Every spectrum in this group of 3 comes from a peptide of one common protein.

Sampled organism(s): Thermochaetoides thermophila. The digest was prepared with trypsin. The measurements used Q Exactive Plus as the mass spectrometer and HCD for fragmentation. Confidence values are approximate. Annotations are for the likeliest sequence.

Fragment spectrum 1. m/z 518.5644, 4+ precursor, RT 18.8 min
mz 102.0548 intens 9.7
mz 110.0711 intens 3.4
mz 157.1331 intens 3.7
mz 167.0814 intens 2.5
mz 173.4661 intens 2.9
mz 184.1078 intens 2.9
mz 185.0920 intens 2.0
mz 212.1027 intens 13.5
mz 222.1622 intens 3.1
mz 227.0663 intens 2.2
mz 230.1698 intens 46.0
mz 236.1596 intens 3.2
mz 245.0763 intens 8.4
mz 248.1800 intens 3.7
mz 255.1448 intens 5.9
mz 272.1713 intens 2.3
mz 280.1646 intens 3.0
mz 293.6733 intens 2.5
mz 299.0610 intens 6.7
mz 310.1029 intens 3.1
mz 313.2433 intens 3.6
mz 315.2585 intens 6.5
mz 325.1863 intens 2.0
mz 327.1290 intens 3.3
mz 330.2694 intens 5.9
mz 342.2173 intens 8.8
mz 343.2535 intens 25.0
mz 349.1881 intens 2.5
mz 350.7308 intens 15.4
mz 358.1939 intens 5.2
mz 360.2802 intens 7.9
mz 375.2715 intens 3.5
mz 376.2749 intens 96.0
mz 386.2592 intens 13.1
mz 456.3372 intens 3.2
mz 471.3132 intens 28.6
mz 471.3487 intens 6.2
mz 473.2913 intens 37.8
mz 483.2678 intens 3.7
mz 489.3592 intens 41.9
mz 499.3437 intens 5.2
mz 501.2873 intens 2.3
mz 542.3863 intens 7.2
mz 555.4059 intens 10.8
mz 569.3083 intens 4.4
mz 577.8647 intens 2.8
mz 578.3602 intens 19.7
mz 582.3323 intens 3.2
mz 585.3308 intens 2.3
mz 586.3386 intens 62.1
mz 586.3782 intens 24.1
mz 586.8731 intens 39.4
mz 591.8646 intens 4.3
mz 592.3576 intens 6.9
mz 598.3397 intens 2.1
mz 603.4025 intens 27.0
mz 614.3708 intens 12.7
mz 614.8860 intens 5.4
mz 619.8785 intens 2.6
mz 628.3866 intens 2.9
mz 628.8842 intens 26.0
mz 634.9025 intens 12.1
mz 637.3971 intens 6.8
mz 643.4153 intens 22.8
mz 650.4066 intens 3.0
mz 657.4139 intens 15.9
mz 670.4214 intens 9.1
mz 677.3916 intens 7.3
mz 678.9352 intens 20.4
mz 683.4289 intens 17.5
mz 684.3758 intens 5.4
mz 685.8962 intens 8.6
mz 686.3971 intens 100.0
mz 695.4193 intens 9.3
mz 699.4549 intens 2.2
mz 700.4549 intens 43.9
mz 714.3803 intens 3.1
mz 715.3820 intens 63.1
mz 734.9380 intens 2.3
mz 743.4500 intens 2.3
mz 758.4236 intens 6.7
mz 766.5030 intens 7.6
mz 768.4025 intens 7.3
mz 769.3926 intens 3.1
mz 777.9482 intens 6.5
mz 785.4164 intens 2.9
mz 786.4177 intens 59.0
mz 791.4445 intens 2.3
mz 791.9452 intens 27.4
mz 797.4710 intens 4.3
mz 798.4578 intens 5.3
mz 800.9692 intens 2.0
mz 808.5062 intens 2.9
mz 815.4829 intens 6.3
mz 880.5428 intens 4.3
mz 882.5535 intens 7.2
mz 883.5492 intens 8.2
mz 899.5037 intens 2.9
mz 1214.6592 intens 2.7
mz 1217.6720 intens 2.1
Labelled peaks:
mz,ion
376.2749,y1 +K(+229.16)
489.3592,y2 +I
603.4025,y3 +N
700.4549,y4 +P
350.7308,y4^2
815.4829,y5 +D
586.8731,y6^2 +K(+229.16)
643.4153,y7^2 +I
678.9352,y8^2 +A
743.4500,y9^2 +E
800.9692,y10^2 +D
343.2535,b1 +(+229.16)-L
471.3132,b2 +Q
586.3386,b3 +D
715.3820,b4 +E
786.4177,b5 +A
899.5037,b6 +I
628.8842,b7^2 +K(+229.16)
686.3971,b8^2 +D
791.9452,b10^2 +PN
471.3487,y2-H2O
586.3782,y3-NH3
683.4289,y4-NH3
342.2173,y4-NH3^2
797.4710,y5-H2O
798.4578,y5-NH3
577.8647,y6-H2O^2
578.3602,y6-NH3^2
634.9025,y7-NH3^2
670.4214,y8-NH3^2
569.3083,b3-NH3
768.4025,b5-H2O
769.3926,b5-NH3
619.8785,b7-H2O^2
677.3916,b8-H2O^2
315.2585,a1
758.4236,a5
184.1078,int. PN-CO
212.1027,int. PN
227.0663,int. DE-H2O
245.0763,int. DE
325.1863,int. PNI
327.1290,int. DPN
473.2913,int. K(+229.16)D
542.3863,int. AIK(+229.16)
657.4139,int. AIK(+229.16)D
102.0548,immonium E
230.1698,cleaved tag
Candidate: (+229.16)-LQDEAIK(+229.16)DPNIK(+229.16), 99%
Looks chimeric with: (+229.16)-ILVPNPR/2 at m/z 519.34, with y2 272.1713, b2 456.3372, y4 483.2678, b3 555.4059, y5 582.3323, y6 695.4193, b5 766.5030

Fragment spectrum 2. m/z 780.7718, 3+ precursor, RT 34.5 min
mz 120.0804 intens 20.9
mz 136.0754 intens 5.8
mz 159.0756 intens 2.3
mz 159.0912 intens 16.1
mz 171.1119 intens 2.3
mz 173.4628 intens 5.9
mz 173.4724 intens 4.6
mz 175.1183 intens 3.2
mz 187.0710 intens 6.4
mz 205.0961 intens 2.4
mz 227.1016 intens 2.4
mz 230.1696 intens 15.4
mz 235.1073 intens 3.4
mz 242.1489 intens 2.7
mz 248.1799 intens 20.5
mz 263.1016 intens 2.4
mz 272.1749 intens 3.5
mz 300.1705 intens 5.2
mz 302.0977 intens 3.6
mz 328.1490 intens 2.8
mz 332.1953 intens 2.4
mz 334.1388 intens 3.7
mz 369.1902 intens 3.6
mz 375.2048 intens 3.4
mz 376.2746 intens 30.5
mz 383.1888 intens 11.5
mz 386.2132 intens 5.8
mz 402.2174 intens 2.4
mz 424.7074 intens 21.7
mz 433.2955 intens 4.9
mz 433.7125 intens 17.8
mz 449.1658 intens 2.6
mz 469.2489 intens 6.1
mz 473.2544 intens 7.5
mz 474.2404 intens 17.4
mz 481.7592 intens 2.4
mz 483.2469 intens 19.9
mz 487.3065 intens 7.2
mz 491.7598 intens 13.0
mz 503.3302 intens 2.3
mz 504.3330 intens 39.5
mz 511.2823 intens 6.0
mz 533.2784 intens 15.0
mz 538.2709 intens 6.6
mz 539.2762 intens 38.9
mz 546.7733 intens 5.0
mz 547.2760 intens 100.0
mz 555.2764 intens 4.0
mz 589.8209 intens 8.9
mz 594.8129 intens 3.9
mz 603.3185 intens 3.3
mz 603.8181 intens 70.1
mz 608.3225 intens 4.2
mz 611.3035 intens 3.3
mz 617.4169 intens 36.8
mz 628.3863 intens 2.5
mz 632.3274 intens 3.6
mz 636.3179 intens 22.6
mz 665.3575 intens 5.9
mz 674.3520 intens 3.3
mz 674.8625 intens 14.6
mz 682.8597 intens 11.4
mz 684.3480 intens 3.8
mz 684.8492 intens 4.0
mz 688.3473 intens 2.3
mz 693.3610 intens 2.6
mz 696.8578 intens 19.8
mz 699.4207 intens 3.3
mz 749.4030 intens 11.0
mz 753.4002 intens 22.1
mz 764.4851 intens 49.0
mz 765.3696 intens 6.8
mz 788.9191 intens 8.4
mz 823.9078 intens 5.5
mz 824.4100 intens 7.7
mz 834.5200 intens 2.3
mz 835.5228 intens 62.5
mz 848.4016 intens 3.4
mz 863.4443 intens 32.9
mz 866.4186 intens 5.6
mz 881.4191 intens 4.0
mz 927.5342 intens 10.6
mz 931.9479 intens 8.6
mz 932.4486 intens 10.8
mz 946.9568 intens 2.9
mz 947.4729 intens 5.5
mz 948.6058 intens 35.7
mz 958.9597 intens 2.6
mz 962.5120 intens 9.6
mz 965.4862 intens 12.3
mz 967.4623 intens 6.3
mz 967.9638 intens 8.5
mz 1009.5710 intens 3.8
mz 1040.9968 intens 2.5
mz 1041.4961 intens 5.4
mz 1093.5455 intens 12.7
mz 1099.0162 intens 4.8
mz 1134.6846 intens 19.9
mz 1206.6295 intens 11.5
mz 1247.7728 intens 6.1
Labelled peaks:
mz,ion
376.2746,y1 +K(+229.16)
504.3330,y2 +Q
617.4169,y3 +L
764.4851,y4 +F
835.5228,y5 +A
948.6058,y6 +L
1134.6846,y7 +W
1247.7728,y8 +L
402.2174,b2 +(+229.16)-DG
539.2762,b3 +H
765.3696,b5 +PE
383.1888,b5^2
866.4186,b6 +T
433.7125,b6^2
965.4862,b7 +V
483.2469,b7^2
1093.5455,b8 +Q
547.2760,b8^2
1206.6295,b9 +L
603.8181,b9^2
696.8578,b10^2 +W
753.4002,b11^2 +L
788.9191,b12^2 +A
487.3065,y2-NH3
848.4016,b6-H2O
424.7074,b6-H2O^2
947.4729,b7-H2O
474.2404,b7-H2O^2
538.2709,b8-H2O^2
594.8129,b9-H2O^2
688.3473,b10-NH3^2
511.2823,a3
227.1016,int. PE
242.1489,int. QL
272.1749,int. LW-CO
300.1705,int. LW
328.1490,int. PET
332.1953,int. LAF
555.2764,int. PETVQ
120.0804,immonium F
159.0912,immonium W
230.1696,cleaved tag
Candidate: (+229.16)-DGHPETVQLWLAFLQK(+229.16), 99%

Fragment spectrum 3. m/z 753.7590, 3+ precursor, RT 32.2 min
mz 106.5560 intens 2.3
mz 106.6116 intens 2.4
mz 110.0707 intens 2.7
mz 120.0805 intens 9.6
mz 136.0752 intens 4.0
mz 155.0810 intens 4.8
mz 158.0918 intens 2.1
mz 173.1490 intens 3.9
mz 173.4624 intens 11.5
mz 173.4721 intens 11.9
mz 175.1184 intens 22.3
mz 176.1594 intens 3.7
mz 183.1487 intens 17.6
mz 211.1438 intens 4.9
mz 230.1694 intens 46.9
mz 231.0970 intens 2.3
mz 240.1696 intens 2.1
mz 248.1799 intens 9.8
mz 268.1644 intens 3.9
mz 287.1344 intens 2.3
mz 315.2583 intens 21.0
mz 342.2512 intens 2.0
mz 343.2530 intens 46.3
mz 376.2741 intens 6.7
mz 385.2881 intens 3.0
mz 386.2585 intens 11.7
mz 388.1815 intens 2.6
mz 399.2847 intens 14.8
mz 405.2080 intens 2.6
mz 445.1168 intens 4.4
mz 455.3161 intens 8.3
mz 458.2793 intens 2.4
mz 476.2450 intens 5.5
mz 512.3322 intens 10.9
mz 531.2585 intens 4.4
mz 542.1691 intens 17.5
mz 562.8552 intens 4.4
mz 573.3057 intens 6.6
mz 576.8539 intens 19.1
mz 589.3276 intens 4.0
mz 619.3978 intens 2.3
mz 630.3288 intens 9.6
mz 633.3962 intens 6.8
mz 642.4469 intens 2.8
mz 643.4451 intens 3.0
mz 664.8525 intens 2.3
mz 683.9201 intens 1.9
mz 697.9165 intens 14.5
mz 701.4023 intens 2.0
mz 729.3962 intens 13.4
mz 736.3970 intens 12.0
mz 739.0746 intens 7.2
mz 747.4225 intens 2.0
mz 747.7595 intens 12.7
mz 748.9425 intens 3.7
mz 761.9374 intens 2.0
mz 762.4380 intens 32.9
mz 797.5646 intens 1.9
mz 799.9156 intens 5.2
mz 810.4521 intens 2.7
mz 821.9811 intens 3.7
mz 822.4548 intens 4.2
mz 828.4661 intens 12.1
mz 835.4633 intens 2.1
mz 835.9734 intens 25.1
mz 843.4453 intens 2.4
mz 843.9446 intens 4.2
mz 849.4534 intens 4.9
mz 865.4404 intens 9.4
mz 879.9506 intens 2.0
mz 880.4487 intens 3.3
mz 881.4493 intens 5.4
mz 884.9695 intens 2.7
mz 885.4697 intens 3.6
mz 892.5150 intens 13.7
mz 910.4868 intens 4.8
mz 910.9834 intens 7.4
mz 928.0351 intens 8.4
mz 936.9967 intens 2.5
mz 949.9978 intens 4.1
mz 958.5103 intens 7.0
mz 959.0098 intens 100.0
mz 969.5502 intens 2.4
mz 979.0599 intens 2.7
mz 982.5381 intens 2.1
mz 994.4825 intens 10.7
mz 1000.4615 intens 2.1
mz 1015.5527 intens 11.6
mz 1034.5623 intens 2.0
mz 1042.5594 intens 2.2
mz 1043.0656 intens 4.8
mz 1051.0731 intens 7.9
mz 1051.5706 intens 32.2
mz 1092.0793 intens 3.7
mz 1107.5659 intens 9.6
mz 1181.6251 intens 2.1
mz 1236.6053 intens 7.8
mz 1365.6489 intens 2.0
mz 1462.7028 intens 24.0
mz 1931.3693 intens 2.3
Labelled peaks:
mz,ion
175.1184,y1 +R
405.2080,y3 +TE
476.2450,y4 +A
589.3276,y5 +L
736.3970,y6 +F
865.4404,y7 +E
994.4825,y8 +E
1107.5659,y9 +I
1236.6053,y10 +E
1365.6489,y11 +E
1462.7028,y12 +P
910.4868,y13^2 +K(+229.16)
959.0098,y14^2 +P
343.2530,b1 +(+229.16)-L
797.5646,b3 +PK(+229.16)
399.2847,b3^2
512.3322,b5^2 +PE
576.8539,b6^2 +E
633.3962,b7^2 +I
697.9165,b8^2 +E
762.4380,b9^2 +E
835.9734,b10^2 +F
892.5150,b11^2 +L
928.0351,b12^2 +A
158.0918,y1-NH3
287.1344,y2-NH3
388.1815,y3-NH3
949.9978,y14-H2O^2
969.5502,b13-H2O^2
1034.5623,b14-NH3^2
315.2583,a1
747.7595,precursor-H2O^3
231.0970,int. TE
455.3161,int. PK(+229.16)
810.4521,int. PK(+229.16)PEE
120.0805,immonium F
230.1694,cleaved tag
910.9834,y13^2 M+1
Candidate: (+229.16)-LPK(+229.16)PEEIEEFLATER, 99%

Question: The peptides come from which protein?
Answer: Small ribosomal subunit protein uS10m (CTHT_0022500, G0S4E2, Chaetomium thermophilum).

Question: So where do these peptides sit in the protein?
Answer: DGHPETVQLWLAFLQK (238-253), LPKPEEIEEFLATER (315-329), LQDEAIKDPNIK (391-402).

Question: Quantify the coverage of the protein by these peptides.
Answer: 43 of 711 residues; coverage 6%.